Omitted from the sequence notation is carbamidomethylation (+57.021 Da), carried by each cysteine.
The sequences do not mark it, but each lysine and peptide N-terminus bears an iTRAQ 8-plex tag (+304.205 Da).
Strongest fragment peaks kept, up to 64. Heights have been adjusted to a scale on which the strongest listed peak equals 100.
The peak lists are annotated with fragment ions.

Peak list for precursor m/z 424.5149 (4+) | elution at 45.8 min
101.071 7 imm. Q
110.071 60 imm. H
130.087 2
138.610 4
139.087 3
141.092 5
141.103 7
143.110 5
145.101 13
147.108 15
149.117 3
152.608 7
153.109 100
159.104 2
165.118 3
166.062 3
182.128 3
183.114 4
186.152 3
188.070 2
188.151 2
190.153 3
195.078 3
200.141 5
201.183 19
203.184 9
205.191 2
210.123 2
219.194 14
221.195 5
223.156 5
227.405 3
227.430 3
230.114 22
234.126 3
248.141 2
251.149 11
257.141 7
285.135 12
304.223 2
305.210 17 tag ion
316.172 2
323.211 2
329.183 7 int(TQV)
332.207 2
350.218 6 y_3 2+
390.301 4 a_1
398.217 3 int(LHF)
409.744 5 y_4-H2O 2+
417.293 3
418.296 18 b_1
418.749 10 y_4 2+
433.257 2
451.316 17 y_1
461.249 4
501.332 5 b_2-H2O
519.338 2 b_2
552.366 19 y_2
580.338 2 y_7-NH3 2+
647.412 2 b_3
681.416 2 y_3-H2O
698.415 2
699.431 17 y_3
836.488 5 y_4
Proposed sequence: ITQVLHFTK [confident, 99%]
Elemental formula: C65[13C]14H131N19[15N]2O19
Error: -2.1 ppm
Share of listed intensity explained: 38%
Bonds covered: 7 of 8
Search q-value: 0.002
Observed mass: 1694.030 Da
Order not fixed by the main ion series: V4-L5

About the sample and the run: The sample was taken from Capra hircus. Sample conditions: strain: Anhui white goat; material: ovary; itraq mix: prepubertal and pubertal ovaries. Cleaved with trypsin. Source instrument: Q Exactive HF.